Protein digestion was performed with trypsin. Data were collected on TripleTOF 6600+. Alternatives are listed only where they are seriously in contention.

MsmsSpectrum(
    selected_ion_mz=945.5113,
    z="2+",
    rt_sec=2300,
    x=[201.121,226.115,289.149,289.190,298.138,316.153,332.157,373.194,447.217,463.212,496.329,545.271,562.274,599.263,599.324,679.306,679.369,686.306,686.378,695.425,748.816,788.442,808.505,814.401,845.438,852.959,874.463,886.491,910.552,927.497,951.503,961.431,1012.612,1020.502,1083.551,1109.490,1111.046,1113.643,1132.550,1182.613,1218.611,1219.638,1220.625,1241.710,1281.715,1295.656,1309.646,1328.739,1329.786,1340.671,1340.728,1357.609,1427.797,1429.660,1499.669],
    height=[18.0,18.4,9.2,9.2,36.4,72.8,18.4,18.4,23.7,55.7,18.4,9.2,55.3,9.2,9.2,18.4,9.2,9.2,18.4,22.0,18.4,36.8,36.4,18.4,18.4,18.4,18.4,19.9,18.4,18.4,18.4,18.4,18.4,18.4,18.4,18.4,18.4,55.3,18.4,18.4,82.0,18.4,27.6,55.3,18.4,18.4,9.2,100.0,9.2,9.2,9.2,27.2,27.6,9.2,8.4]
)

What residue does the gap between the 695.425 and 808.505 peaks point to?
A difference of 113.080 is observed; it matches leucine or isoleucine (L/I), residue mass 113.084.

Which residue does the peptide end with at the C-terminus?
Lysine (K)

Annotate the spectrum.
y4 at 496.329 | y6 at 695.425 | y7 at 808.505 | y9 at 1012.612 | y10 at 1113.643 | y12 at 1241.710 | y13 at 1328.739 | y14 at 1427.797 | b3 at 316.153 | b4 at 463.212 | b3-H2O at 298.138 | b16-NH3++ at 814.401

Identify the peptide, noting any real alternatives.
(+42.01)-TTAFVSGATGFIAQHIVK (0.99)

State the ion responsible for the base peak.
The peak at m/z 1328.739 is the ion y13, which here means the last 13 residues (SGATGFIAQHIVK), charge 1+.

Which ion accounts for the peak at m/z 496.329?
You are looking at y4 at m/z 496.329, which corresponds to the last 4 residues (HIVK), charge 1+.

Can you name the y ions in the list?
y4, y6, y7, y9, y10, y12, y13 and y14.